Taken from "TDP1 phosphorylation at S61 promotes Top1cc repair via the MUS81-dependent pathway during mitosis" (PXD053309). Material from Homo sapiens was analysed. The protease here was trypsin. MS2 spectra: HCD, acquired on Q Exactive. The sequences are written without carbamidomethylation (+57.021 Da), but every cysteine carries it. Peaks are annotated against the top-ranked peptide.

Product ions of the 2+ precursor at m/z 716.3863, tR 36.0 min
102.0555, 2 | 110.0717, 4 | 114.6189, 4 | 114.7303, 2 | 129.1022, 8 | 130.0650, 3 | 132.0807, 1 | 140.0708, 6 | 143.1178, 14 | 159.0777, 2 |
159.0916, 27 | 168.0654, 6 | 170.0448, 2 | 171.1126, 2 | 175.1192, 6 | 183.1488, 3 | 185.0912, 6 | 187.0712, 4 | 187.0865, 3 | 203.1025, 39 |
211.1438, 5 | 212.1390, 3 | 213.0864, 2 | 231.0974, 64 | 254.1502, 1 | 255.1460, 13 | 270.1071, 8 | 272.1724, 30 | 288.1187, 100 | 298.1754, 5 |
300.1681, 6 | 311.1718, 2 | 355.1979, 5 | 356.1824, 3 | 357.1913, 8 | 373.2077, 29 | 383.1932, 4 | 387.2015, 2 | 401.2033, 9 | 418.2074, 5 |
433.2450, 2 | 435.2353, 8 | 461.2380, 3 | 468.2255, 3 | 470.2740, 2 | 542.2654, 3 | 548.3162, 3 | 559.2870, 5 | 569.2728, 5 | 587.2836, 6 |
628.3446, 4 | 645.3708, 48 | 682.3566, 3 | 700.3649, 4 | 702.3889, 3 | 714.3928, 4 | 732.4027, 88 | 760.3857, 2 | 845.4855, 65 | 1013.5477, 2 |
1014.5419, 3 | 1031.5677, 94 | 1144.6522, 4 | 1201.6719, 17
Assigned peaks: 143.1178 [int(GI-CO)], 159.0777 [int(Q[+0.9840]G-CO)], 159.0916 [W immonium], 171.1126 [int(GI)], 175.1192 [y1], 183.1488 [int(PL-CO)], 185.0912 [int(SP)], 187.0712 [int(Q[+0.9840]G)], 203.1025 [a2], 211.1438 [int(PL)], 213.0864 [b2-H2O], 231.0974 [b2], 255.1460 [y2-NH3], 270.1071 [b3-H2O], 272.1724 [y2], 288.1187 [b3], 298.1754 [int(LSP)], 300.1681 [int(IW)], 357.1913 [int(GIW)], 373.2077 [a4], 383.1932 [b4-H2O], 387.2015 [int(WLS)], 401.2033 [b4], 418.2074 [y3-NH3], 435.2353 [y3], 461.2380 [int(SPLY)], 470.2740 [int(GIWL)], 548.3162 [y4], 559.2870 [a5], 569.2728 [b5-H2O], 587.2836 [b5], 628.3446 [y5-NH3], 645.3708 [y5], 682.3566 [b6-H2O], 700.3649 [b6], 714.3928 [y6-H2O], 732.4027 [y6], 845.4855 [y7], 1013.5477 [y8-H2O], 1014.5419 [y8-NH3], 1031.5677 [y8], 1144.6522 [y9], 1201.6719 [y10]
Peptide: TQ[+0.9840]GIWLSPLYPR
Confidence: 99%
PTMs: deamidation on Q2; Precursor mass error: +1.6 ppm; Share of listed intensity explained: 92%; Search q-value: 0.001; Source protein: Tyrosyl-DNA phosphodiesterase 1 (TDP1, Q9NUW8); Location: 293-304; Measured neutral mass: 1430.758 Da; Order not fixed by the main ion series: T1-Q2